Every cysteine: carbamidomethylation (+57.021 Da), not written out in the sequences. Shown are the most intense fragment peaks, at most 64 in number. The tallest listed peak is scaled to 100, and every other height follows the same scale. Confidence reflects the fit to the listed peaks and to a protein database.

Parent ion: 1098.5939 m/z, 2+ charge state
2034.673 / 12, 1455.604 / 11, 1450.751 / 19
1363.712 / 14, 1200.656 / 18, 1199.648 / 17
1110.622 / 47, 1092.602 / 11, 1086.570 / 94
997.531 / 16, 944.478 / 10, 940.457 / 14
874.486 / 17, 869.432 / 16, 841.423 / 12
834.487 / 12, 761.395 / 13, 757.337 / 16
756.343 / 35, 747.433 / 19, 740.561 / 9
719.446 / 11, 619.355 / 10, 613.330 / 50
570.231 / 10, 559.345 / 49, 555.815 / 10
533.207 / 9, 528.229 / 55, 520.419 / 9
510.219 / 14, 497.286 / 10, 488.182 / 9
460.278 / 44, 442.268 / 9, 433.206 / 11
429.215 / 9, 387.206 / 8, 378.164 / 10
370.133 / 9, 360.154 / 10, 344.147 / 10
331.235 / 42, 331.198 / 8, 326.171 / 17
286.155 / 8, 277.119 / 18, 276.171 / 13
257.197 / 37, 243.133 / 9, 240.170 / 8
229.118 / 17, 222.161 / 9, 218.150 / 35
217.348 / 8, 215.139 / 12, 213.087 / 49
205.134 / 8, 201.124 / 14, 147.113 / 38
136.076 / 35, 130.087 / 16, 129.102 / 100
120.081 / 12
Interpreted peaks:
147.11: y1 +K
218.15: y2 +A
331.24: y3 +L
460.28: y4 +E
559.35: y5 +V
761.40: y7 +SD
874.49: y8 +L
1086.57: y10 +PD
1199.65: y11 +L
257.20: b2 +KK
747.43: b6
997.53: b8 +SY
1110.62: b9 +L
555.82: b9^2+
129.10: y1-H2O
130.09: y1-NH3
201.12: y2-NH3
442.27: y4-H2O
240.17: b2-NH3
1092.60: b9-H2O
719.45: a6
213.09: PD internal
215.14: TL internal
229.12: DL internal
243.13: EL internal
276.17: KF internal
277.12: FE internal
326.17: LPD internal
344.15: DVE internal
360.15: FET-H2O internal
378.16: FET internal
528.23: PDLSD internal
120.08: F immonium
136.08: Y immonium
1200.66: y11 M+1
Peptide: KKFETLSYLPDLSDVELAK, probability 99%
Theoretical neutral mass: 2195.1726 Da; Mass error: +0.3 ppm; Intensity explained: 71%; Backbone bonds with an ion: 11 of 18; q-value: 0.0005; Precursor neutral mass: 2195.173 Da

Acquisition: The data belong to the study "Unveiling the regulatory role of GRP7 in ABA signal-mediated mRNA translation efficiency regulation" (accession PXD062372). Organism of origin: Arabidopsis thaliana. Cleavage enzyme: trypsin. Peptides were fragmented with HCD.